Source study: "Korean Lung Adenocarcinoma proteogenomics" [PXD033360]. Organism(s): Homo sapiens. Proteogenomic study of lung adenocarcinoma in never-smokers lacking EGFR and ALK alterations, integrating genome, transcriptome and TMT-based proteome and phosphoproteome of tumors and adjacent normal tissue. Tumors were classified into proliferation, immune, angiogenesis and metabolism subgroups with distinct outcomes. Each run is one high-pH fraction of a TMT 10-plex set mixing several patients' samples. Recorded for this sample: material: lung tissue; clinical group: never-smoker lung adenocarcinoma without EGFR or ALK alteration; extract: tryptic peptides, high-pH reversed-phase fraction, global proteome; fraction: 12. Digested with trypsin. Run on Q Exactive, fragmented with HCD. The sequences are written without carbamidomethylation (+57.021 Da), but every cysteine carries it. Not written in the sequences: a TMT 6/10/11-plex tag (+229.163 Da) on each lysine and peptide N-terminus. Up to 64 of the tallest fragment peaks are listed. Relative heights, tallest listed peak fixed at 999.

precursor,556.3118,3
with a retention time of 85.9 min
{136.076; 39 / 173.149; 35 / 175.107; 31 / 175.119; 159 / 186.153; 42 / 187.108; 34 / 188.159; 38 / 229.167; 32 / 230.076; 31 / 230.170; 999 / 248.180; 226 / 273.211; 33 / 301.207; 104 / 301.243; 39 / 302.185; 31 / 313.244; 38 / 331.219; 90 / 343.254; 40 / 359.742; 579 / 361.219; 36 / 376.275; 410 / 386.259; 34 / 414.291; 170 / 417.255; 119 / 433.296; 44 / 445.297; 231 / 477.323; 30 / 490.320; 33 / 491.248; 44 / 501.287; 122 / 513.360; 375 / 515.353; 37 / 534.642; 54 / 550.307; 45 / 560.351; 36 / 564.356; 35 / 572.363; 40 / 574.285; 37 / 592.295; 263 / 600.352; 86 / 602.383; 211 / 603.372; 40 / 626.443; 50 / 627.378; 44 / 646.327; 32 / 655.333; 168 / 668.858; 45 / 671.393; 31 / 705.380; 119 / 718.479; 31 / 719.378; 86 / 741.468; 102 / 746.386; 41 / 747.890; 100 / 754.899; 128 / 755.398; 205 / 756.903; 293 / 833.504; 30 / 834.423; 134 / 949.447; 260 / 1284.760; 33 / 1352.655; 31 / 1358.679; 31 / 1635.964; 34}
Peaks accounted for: 230.17 whole tag, 331.22 b1, 359.74 y4++, 376.28 y1, 417.26 y5++, 491.25 b2, 515.35 y2-NH3, 550.31 p-H2O+++, 574.29 b3-H2O, 592.30 b3, 602.38 y3-NH3, 646.33 b9++, 668.86 y9++, 705.38 b4, 718.48 y4, 833.50 y5, 834.42 b5, 949.45 b6
Assignment: TCTIEDVSRK [0.99]
Modifications: only the fixed ones
Chemical formula: C64[13C]8H125N17[15N]2O23S
Error: +0.6 ppm
Intensity explained: 49%
Bond coverage: 7 of 9
Protein's organism: Homo sapiens
Measured neutral mass: 1665.914 Da
Order not fixed by the main ion series: V7-R9